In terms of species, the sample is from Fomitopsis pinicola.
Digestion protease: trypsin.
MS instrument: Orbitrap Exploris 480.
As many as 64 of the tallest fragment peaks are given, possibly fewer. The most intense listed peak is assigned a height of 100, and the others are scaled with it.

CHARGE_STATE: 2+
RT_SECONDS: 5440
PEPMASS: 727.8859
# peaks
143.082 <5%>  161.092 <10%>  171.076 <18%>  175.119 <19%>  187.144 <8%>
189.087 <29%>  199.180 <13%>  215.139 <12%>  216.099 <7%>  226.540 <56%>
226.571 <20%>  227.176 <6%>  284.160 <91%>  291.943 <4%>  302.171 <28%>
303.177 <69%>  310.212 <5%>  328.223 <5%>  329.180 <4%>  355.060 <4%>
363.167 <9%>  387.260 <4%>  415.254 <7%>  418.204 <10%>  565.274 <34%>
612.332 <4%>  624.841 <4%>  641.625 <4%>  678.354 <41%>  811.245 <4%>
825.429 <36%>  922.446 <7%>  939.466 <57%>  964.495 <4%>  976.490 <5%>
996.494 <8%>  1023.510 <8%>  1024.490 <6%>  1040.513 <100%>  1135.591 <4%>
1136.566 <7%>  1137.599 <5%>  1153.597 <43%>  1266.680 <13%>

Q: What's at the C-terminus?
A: R = arginine.

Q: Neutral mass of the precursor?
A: Result 1453.757 Da; calc: (m/z − 1.00728) × 2.

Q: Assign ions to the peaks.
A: 161.092 a2, 171.076 b2-H2O, 175.119 y1, 187.144 int. TL-CO, 189.087 b2, 199.180 int. LL-CO, 215.139 int. TL, 216.099 int. TN, 227.176 int. LL, 284.160 b3-H2O, 302.171 b3, 303.177 y3, 310.212 int. TLL-H2O, 328.223 int. TLL, 329.180 int. LTN, 363.167 int. TNF, 387.260 a4, 415.254 b4, 418.204 y4, 565.274 y5, 612.332 b6-H2O, 624.841 y11-H2O²⁺, 678.354 y6, 825.429 y7, 922.446 y8-NH3, 939.466 y8, 1040.513 y9, 1135.591 y10-H2O, 1136.566 y10-NH3, 1153.597 y10, 1266.680 y11

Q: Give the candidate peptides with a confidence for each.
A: STLLTNFIFDGAR, 99%